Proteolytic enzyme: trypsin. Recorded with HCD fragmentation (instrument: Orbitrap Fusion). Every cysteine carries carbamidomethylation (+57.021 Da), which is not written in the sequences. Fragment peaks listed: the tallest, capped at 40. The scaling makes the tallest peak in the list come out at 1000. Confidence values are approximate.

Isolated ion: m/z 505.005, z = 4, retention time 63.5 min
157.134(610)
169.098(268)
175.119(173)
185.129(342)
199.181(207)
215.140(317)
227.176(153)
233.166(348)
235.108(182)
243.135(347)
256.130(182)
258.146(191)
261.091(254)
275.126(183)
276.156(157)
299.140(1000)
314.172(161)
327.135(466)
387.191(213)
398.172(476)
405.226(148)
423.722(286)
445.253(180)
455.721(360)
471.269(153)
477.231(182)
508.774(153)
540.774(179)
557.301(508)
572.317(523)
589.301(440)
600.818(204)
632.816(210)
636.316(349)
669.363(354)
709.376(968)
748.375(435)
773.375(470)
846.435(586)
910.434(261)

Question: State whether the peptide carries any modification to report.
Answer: Yes; oxidation on M14.

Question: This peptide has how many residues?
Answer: The peptide is 18 residues long.

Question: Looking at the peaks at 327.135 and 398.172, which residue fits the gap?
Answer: Here the gap is 71.037, a match for alanine (A) with its residue mass of 71.037.

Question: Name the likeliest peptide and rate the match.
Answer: YYAIEISPAVHHTM(+15.99)GGVR (almost certain, 99%)

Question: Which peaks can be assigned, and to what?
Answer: y1 = 175.119, int. SPA = 256.130, a2 = 299.140, int. AIE = 314.172, b2 = 327.135, y7²⁺ = 387.191, b3 = 398.172, int. PAVH = 405.226, y8-CH4SO²⁺ = 423.722, y8²⁺ = 455.721, y5-CH4SO = 471.269, y10-CH4SO²⁺ = 508.774, y10²⁺ = 540.774, y11-CH4SO²⁺ = 557.301, y6-CH4SO = 572.317, y11²⁺ = 589.301, y12-CH4SO²⁺ = 600.818, y12²⁺ = 632.816, y6 = 636.316, y7-CH4SO = 709.376, y7 = 773.375, y8-CH4SO = 846.435, y8 = 910.434

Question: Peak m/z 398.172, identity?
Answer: m/z 398.172 represents b3, namely the first 3 residues (YYA), charge 1+.

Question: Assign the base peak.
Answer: m/z 299.140 = a2; the first 2 residues (YY), charge 1+, minus CO.

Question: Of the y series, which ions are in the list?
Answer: y1, y6, y7, y8, y10, y11 and y12.